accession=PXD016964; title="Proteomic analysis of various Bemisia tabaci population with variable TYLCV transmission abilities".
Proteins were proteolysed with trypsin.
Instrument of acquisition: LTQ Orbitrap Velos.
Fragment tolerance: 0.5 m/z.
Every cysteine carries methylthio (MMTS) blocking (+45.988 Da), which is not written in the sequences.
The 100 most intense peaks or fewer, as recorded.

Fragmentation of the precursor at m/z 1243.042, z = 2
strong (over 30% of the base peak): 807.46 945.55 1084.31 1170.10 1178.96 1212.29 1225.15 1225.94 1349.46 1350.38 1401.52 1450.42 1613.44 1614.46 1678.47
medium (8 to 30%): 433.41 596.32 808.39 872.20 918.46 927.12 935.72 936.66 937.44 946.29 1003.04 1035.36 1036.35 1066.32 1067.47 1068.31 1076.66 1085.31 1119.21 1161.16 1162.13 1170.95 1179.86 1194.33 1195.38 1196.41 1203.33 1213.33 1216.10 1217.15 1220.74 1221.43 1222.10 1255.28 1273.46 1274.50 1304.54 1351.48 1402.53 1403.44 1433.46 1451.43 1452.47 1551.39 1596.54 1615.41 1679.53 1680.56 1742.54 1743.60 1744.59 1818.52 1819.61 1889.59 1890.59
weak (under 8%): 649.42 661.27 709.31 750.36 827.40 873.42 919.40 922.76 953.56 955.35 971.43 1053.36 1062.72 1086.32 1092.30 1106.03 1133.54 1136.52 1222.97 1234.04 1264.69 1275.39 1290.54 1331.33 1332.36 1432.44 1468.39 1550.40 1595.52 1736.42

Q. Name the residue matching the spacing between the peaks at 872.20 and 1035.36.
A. Here the gap is 163.16, a match for tyrosine (Y) with its residue mass of 163.06.

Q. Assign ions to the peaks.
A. 649.42: y6, 750.36: y7, 1084.31: y10, 1212.29: y11, 1349.46: y12, 1450.42: y13, 1613.44: y14, 1742.54: y15, 1889.59: y16, 945.55: y16 2+, 1003.04: y17 2+, 596.32: b5, 872.20: b7, 1035.36: b8, 1136.52: b9, 1273.46: b10, 1401.52: b11, 1550.40: b12, 1678.47: b13, 1170.10: b20 2+, 1066.32: y10-H2O, 1194.33: y11-H2O, 1195.38: y11-NH3, 1331.33: y12-H2O, 1332.36: y12-NH3, 1432.44: y13-H2O, 1433.46: y13-NH3, 1595.52: y14-H2O, 1596.54: y14-NH3, 1255.28: b10-H2O, 1818.52: b15-H2O, 807.46: y14 2+ or y8, 1234.04: precursor-H2O 2+, 1085.31: y10 M+1, 1196.41: y11-NH3 M+1, 1213.33: y11 M+1, 1274.50: b10 M+1, 1350.38: y12 M+1, 1402.53: b11 M+1, 1451.43: y13 M+1, 1614.46: y14 M+1, 1679.53: b13 M+1, 1743.60: y15 M+1, 1819.61: b15-H2O M+1, 1890.59: y16 M+1

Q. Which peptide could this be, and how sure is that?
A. YGLFDFEYTHQCQGTSEASKK (0.99)

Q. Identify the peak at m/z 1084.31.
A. At m/z 1084.31 the ion is y10, which denotes the last 10 residues (CQGTSEASKK), charge 1+.

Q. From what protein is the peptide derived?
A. ADF-H domain-containing protein (BEMITA_LOCUS1067, A0A9P0G1H1), residues 66 to 86.